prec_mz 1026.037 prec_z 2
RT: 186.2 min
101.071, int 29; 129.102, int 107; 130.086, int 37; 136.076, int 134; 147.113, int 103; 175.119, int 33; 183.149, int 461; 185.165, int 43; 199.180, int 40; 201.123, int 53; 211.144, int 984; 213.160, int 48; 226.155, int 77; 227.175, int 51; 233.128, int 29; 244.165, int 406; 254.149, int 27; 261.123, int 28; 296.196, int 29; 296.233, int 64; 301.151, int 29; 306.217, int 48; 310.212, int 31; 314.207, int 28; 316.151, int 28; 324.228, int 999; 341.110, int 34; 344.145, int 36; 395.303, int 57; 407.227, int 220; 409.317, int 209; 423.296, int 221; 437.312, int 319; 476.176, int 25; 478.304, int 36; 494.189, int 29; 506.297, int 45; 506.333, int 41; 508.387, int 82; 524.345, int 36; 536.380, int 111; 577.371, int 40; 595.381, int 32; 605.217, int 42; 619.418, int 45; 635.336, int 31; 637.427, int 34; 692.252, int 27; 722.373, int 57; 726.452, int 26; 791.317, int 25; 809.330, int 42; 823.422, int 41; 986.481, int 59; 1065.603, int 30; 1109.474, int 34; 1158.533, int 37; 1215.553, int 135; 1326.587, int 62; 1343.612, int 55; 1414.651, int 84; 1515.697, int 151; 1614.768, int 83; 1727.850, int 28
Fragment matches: 147.11: y1; 244.17: y2; 407.23: y3; 506.30: y4; 635.34: y5; 722.37: y6; 823.42: y7; 986.48: y8; 1158.53: y10; 1215.55: y11; 1343.61: y12; 1414.65: y13; 1515.70: y14; 1614.77: y15; 1727.85: y16; 211.14: b2; 324.23: b3; 437.31: b4; 536.38: b5; 637.43: b6; 1065.60: b11; 129.10: y1-H2O; 130.09: y1-NH3; 226.16: y2-H2O; 1326.59: y12-NH3; 306.22: b3-H2O; 619.42: b6-H2O; 183.15: a2; 296.23: a3; 409.32: a4; 508.39: a5; 185.17: int IV-CO; 199.18: int II-CO; 201.12: int VT; 213.16: int IV; 227.18: int II; 233.13: int YP-CO; 261.12: int YP; 296.20: int IVT-H2O; 301.15: int TAQ; 314.21: int IVT; 316.15: int SEV; 423.30: int PIIV; 524.35: int PIIVT; 595.38: int PIIVTA; 101.07: immonium Q; 136.08: immonium Y
Sequence: LPIIVTAQGGDYTSEVYPK, high, 99%
Mods: none
Calculated mass: 2050.0623 Da
Protein match: Aspartate-semialdehyde dehydrogenase (asd, A0ABR4RDB9)
Location: 67-85
Taxon: Bordetella bronchiseptica
Observed mass: 2050.059 Da
Order not shown by the fragments: L1-P2, G10-D11

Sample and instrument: The material is from Bordetella bronchiseptica. Conditions of this sample: material: cells; medium: Stainer-Scholte medium. Digestion enzyme: trypsin. For these measurements the instrument was Q Exactive.